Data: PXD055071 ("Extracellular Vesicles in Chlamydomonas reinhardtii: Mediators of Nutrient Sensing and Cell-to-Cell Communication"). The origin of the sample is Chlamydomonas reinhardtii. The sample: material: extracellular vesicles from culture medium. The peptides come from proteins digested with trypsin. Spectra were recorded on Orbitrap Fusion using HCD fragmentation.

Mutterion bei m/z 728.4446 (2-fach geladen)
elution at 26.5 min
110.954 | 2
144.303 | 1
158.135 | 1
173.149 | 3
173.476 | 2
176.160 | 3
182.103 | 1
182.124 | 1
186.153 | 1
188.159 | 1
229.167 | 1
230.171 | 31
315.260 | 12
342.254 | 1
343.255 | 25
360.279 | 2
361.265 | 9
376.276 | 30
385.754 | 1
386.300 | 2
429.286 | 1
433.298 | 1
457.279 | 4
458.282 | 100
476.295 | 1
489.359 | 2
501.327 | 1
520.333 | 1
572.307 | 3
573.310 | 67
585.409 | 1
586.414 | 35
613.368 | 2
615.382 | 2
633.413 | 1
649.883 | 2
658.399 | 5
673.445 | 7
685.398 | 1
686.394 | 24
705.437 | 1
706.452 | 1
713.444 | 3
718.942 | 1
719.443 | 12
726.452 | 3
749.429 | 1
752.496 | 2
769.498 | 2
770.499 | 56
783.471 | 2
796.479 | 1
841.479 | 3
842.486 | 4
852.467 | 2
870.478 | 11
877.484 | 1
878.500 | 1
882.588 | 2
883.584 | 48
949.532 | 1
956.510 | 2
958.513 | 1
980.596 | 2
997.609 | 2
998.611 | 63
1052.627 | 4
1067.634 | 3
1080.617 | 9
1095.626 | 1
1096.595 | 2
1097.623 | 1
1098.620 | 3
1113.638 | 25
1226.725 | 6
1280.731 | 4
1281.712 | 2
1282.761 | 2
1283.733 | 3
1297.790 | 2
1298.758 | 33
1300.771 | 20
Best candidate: (+229.16)-LN(+0.98)DLPSPIK(+229.16) (confident)
Mods: a TMT 6/10/11-plex tag on the N-terminus, deamidation on N2 and a TMT 6/10/11-plex tag on K9 | Chemical formula: C61[13C]8H116N12[15N]2O19 | Monoisotopic mass: 1454.8750 Da | Cleavages seen: 8 of 8 | Protein match: Hydroxyproline-rich cell wall protein (CHLRE_16g693500v5, A0A2K3CSG2) | Position in protein: 154-162 | Species: Chlamydomonas reinhardtii | Measured neutral mass: 1454.875 Da | Order not shown by the fragments: none
Peak identities: 230.171: whole tag | 315.260: a1 | 343.255: b1 | 376.276: y1 | 385.754: y5^2+ | 458.282: b2 | 489.359: y2 | 573.310: b3 | 586.414: y3 | 658.399: a4 | 673.445: y4 | 686.394: b4 | 719.443: precursor-H2O^2+ | 770.499: y5 | 842.486: a6 | 852.467: b6-H2O | 870.478: b6 | 883.584: y6 | 980.596: y7-H2O | 998.611: y7 | 1052.627: a8 | 1080.617: b8 | 1095.626: y8-H2O | 1113.638: y8